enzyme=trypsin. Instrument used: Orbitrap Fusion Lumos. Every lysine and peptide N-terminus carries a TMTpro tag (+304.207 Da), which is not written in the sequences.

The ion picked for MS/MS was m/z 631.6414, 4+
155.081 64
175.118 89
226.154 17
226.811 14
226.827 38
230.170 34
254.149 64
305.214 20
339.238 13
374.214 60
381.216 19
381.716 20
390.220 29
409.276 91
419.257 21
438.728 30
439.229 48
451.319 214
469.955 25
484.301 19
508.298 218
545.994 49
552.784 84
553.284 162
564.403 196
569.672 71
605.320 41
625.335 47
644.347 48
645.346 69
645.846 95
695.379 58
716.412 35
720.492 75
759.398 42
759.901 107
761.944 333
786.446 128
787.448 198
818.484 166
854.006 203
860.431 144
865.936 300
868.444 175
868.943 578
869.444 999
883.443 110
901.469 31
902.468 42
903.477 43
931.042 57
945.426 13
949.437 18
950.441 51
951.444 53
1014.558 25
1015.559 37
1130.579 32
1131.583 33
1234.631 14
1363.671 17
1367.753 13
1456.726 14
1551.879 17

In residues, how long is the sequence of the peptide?
15 residues.

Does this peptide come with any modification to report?
No, none.

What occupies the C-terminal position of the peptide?
K, lysine.

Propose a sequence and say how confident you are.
{"RKITQGDDLAPGVLK": 0.99}

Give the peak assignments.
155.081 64 unknown
175.118 89 unknown
226.154 17 unknown
226.811 14 unknown
226.827 38 unknown
230.170 34 unknown
254.149 64 internal-PGV
305.214 20 tag ion
339.238 13 unknown
374.214 60 unknown
381.216 19 unknown
381.716 20 unknown
390.220 29 unknown
409.276 91 y5++
419.257 21 unknown
438.728 30 unknown
439.229 48 unknown
451.319 214 y1
469.955 25 b7+++
484.301 19 unknown
508.298 218 b8+++
545.994 49 b9+++
552.784 84 unknown
553.284 162 unknown
564.403 196 y2
569.672 71 b10+++
605.320 41 unknown
625.335 47 unknown
644.347 48 unknown
645.346 69 unknown
645.846 95 unknown
695.379 58 unknown
716.412 35 unknown
720.492 75 y4
759.398 42 unknown
759.901 107 unknown
761.944 333 b8++
786.446 128 unknown
787.448 198 unknown
818.484 166 b9++
854.006 203 b10++
860.431 144 unknown
865.936 300 unknown
868.444 175 unknown
868.943 578 unknown
869.444 999 unknown
883.443 110 unknown
901.469 31 unknown
902.468 42 unknown
903.477 43 unknown
931.042 57 b12++
945.426 13 unknown
949.437 18 unknown
950.441 51 unknown
951.444 53 unknown
1014.558 25 unknown
1015.559 37 unknown
1130.579 32 unknown
1131.583 33 unknown
1234.631 14 unknown
1363.671 17 unknown
1367.753 13 unknown
1456.726 14 unknown
1551.879 17 unknown
Likely also present: NGERDIDALVEQAR, 3+, precursor 630.67. Ions: y1 175.118, y3 374.214, b3 605.320, y7 786.446, y8 901.469, y9 1014.558